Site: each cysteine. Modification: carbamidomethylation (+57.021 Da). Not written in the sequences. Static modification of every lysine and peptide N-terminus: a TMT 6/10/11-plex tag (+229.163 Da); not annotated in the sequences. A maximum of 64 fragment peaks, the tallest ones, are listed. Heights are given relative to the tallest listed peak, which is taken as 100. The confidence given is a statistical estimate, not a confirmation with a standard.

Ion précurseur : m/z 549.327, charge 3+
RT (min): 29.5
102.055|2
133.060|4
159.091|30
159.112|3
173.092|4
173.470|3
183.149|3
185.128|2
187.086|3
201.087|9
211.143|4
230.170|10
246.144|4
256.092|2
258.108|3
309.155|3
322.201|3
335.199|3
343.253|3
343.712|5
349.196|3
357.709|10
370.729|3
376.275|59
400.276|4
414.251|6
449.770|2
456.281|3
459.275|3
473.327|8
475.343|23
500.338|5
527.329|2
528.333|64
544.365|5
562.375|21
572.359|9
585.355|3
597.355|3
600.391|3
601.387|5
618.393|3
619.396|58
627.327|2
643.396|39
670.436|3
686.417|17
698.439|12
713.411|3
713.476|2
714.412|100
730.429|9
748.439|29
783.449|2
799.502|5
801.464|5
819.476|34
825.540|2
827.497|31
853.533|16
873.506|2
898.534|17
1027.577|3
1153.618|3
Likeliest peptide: LGQWLAEGSVK [firm]
Elemental formula: C70[13C]8H126N16[15N]2O20; Monoisotopic mass: 1644.9605 Da; Backbone bonds with an ion: 10 of 10; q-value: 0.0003; Source protein: Dehydrogenase FUB6 (CTHT_0049510, G0SBA4); Residues: 313-323; Taxon: Chaetomium thermophilum; Precursor neutral mass: 1644.959 Da; Order taken from the database: none
Marked peaks:
  376.275 y1
  475.343 y2
  562.375 y3
  619.396 y4
  748.439 y5
  819.476 y6
  343.253 b1
  400.276 b2
  528.333 b3
  714.412 b4
  827.497 b5
  898.534 b6
  1027.577 b7
  544.365 y3-H2O
  601.387 y4-H2O
  730.429 y5-H2O
  801.464 y6-H2O
  1153.618 b9-H2O
  500.338 a3
  686.417 a4
  799.502 a5
  173.092 int(AE-CO)
  185.128 int(LA)
  201.087 int(AE)
  258.108 int(AEG)
  102.055 imm E
  159.091 imm W
  230.170 tag ion

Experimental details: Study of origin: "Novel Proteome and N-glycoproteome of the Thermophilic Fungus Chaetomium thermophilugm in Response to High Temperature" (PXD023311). Organism of origin: Thermochaetoides thermophila. Experimental condition: strain: CGMCC 3.17990; material: mycelium; medium: CCM medium; time: 3 days growth; temperature: 30, 50 and 55 °C mixed in one TMT set; fraction: 17. The protease used was trypsin. Data were collected with HCD fragmentation on Q Exactive Plus.